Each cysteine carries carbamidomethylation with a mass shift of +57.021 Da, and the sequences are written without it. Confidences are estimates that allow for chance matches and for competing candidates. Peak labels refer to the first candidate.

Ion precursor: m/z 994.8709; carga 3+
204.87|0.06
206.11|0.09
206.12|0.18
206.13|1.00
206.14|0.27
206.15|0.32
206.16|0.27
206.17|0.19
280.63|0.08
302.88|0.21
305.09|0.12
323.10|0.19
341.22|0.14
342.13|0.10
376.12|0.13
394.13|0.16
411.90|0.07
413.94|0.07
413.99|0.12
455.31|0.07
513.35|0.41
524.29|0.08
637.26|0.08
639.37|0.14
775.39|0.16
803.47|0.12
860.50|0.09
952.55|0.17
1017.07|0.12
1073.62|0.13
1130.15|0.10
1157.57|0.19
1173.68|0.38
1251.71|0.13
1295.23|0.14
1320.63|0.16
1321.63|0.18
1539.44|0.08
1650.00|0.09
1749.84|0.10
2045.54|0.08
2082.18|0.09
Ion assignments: 305.09 -> b3-18, 323.10 -> b3, 376.12 -> b4-18, 394.13 -> b4, 513.35 -> y4, 637.26 -> b7, 639.37 -> y11^2+, 860.50 -> y15^2+, 952.55 -> y17^2+, 1017.07 -> y18^2+, 1073.62 -> y19^2+, 1130.15 -> y20^2+, 1173.68 -> y21^2+, 1251.71 -> y23^2+, 1295.23 -> y24^2+
Top hit: EGNASGVSLLEALDTILPPTRPTDKPLR with a sodium ion in place of a proton (+21.982 Da); the site is not settled [40%]

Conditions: This sample is of Mus musculus origin. Recorded for this sample: genotype: wild type; treatment: IgG control pull-down. Protein cleavage by trypsin. Measured on Q Exactive (HCD).